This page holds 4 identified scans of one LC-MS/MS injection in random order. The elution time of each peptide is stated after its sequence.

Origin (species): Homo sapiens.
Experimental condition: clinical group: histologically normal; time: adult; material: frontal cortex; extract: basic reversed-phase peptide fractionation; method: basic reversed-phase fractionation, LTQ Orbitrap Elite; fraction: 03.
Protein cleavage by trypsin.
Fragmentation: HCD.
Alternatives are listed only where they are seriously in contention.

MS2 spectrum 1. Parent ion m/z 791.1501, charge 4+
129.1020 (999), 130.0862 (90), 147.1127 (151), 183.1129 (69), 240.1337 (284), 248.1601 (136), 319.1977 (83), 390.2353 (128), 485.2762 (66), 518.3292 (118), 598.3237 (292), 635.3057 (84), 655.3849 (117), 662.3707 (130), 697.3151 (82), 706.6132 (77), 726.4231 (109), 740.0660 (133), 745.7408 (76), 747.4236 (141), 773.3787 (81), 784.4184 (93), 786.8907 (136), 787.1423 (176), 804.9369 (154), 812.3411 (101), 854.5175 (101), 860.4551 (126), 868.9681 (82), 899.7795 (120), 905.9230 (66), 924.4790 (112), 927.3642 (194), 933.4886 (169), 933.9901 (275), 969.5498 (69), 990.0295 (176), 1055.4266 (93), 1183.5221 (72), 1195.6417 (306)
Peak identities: 147.1127: y1 +K | 248.1601: y2 +T | 319.1977: y3 +A | 390.2353: y4 +A | 518.3292: y5 +K | 655.3849: y6 +H | 726.4231: y7 +A | 854.5175: y8 +K | 969.5498: y9 +D | 485.2762: y9²⁺ | 1195.6417: y11 +PE | 598.3237: y11²⁺ | 662.3707: y12²⁺ +K | 747.4236: y14²⁺ +GI | 804.9369: y15²⁺ +D | 868.9681: y16²⁺ +Q | 933.4886: y17²⁺ +E | 990.0295: y18²⁺ +I | 745.7408: y20³⁺ +QK | 697.3151: b6 | 812.3411: b7 +D | 927.3642: b8 +D | 1055.4266: b9 +Q | 1183.5221: b10 +K | 129.1020: y1-H2O | 130.0862: y1-NH3 | 860.4551: y16-NH3²⁺ | 924.4790: y17-H2O²⁺ | 183.1129: a2 | 786.8907: precursor-NH3⁴⁺ | 787.1423: precursor-NH3⁴⁺ iso1 | 933.9901: y17²⁺ iso1
Best hit: (pyro)-QVEKNDDDQKIEQDGIKPEDKAHKAATK
Posterior probability: 0.99
RT (min): 27.1

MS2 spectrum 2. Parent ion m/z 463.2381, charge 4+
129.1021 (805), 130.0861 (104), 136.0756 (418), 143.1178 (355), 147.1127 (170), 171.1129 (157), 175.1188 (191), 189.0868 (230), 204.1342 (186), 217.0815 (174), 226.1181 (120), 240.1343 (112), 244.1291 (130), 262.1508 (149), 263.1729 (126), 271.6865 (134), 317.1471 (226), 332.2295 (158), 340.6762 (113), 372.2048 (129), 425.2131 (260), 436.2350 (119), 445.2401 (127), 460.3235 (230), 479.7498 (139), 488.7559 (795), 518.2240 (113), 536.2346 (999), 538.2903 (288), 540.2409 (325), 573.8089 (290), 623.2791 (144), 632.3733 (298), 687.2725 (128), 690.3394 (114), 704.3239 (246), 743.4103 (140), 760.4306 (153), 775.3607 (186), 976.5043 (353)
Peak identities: 147.1127: y1 +K | 204.1342: y2 +G | 332.2295: y3 +K | 460.3235: y4 +K | 632.3733: y6 +GD | 760.4306: y7 +Q | 445.2401: y8²⁺ +E | 976.5043: y9 +S | 488.7559: y9²⁺ | 538.2903: y10²⁺ +V | 573.8089: y11²⁺ +A | 244.1291: b2 +DK | 536.2346: b4 +YE | 317.1471: b5²⁺ +P | 704.3239: b6 +A | 775.3607: b7 +A | 129.1021: y1-H2O | 130.0861: y1-NH3 | 743.4103: y7-NH3 | 372.2048: y7-NH3²⁺ | 436.2350: y8-H2O²⁺ | 479.7498: y9-H2O²⁺ | 226.1181: b2-H2O | 518.2240: b4-H2O | 143.1178: int AV-CO | 171.1129: int AV | 189.0868: int SE-CO | 217.0815: int SE | 240.1343: int PAA | 136.0756: immonium Y
Best hit: DKYEPAAVSEQGDKKGK
Posterior probability: 0.99
RT (min): 19.3

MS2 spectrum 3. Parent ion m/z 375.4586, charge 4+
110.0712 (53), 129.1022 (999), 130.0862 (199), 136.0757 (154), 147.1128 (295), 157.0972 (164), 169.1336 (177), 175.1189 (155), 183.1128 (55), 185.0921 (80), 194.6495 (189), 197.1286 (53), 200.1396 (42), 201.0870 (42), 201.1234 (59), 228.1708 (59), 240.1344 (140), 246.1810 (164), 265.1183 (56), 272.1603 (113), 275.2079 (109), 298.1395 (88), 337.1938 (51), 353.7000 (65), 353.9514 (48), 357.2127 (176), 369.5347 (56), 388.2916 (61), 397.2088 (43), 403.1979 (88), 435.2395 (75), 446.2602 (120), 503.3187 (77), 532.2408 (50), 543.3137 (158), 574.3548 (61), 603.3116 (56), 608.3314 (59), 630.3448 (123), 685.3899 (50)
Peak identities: 147.1128: y1 +K | 246.1810: y2 +V | 446.2602: y4 +AE | 543.3137: y5 +P | 272.1603: y5²⁺ | 630.3448: y6 +S | 608.3314: y11²⁺ | 353.7000: y13⁴⁺ +PV | 185.0921: b2 +SP | 435.2395: b8²⁺ | 129.1022: y1-H2O | 130.0862: y1-NH3 | 228.1708: y2-H2O | 357.2127: y3-H2O | 157.0972: a2 | 298.1395: int PAE | 397.2088: int PAEV | 353.9514: y13⁴⁺ iso1
Best hit: SPVKEEAKSPAEVK
Posterior probability: 0.99
RT (min): 18.5

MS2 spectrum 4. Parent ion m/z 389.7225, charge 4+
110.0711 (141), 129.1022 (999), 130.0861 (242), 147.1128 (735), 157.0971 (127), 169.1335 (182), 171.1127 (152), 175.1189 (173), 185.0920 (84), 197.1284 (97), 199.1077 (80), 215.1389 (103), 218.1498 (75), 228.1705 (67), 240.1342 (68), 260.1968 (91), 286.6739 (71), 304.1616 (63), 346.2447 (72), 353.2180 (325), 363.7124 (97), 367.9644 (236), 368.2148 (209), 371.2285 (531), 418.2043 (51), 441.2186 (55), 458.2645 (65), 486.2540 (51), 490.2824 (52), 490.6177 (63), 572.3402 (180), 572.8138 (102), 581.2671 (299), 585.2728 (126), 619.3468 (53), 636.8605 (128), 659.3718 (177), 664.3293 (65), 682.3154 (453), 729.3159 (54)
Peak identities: 147.1128: y1 +K | 218.1498: y2 +A | 346.2447: y3 +K | 572.3402: y5 +PE | 286.6739: y5²⁺ | 659.3718: y6 +S | 572.8138: y10²⁺ | 636.8605: y11²⁺ +K | 490.2824: y13³⁺ +PV | 367.9644: y13⁴⁺ | 185.0920: b2 +SP | 129.1022: y1-H2O | 130.0861: y1-NH3 | 458.2645: y4-NH3 | 157.0971: a2 | 486.2540: int VKEE | 368.2148: y13⁴⁺ iso1 | 490.6177: y13³⁺ iso1
Best hit: SPVKEEVKSPEKAK
Posterior probability: 0.99
RT (min): 15.4